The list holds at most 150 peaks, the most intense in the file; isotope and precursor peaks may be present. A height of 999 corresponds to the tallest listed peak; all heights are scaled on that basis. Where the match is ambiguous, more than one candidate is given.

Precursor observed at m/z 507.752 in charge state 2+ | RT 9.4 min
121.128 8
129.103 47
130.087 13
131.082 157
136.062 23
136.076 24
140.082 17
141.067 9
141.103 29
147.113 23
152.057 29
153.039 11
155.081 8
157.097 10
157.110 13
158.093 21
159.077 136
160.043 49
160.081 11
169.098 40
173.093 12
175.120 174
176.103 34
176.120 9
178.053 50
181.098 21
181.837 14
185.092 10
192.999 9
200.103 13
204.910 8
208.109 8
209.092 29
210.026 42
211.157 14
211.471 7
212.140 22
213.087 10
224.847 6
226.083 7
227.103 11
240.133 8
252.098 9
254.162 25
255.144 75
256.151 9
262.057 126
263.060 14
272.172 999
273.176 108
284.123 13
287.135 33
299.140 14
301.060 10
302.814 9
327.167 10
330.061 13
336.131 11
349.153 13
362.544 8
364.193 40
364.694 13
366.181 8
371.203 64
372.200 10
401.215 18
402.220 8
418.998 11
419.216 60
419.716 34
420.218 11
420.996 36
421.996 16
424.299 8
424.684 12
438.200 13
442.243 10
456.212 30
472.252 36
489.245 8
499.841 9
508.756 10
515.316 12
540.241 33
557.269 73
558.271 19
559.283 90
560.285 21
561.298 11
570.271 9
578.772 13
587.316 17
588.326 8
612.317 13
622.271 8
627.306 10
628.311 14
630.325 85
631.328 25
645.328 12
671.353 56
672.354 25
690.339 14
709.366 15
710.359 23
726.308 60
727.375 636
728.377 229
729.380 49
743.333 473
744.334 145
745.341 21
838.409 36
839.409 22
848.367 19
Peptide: RVDADADPR, very likely, 95%
Molecular formula: C40H67N15O16
Matched intensity: 44%
Bond coverage: 6 of 8
Protein: Monocyte differentiation antigen CD14 (CD14, P08571)
Protein positions: 72-80
Organism: Homo sapiens
Residues whose order the peaks leave open: R1-D3
Matched peaks: 175.120: y1; 272.172: y2; 287.135: y5++; 371.203: b3; 442.243: b4; 557.269: b5; 628.311: b6; 743.333: b7; 157.110: y1-H2O; 158.093: y1-NH3; 254.162: y2-H2O; 255.144: y2-NH3; 540.241: b5-NH3; 726.308: b7-NH3; 185.092: internal DP-CO; 213.087: internal DP; 284.123: internal ADP; 273.176: y2 isotope; 558.271: b5 isotope; 744.334: b7 isotope; 745.341: b7 2nd isotope
Another precursor seems to contribute: SAQPASAEPR [z=2] - 159.077: b2; 401.215: y3; 472.252: y4; 559.283: y5; 630.325: y6; 727.375: y7

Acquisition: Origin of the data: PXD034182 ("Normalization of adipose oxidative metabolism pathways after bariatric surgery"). The analysed material came from Homo sapiens. Sample details: material: subcutaneous abdominal adipose tissue; clinical group: morbid obesity; time: baseline (at surgery). Protease: trypsin. Instrument: Q Exactive HF, HCD.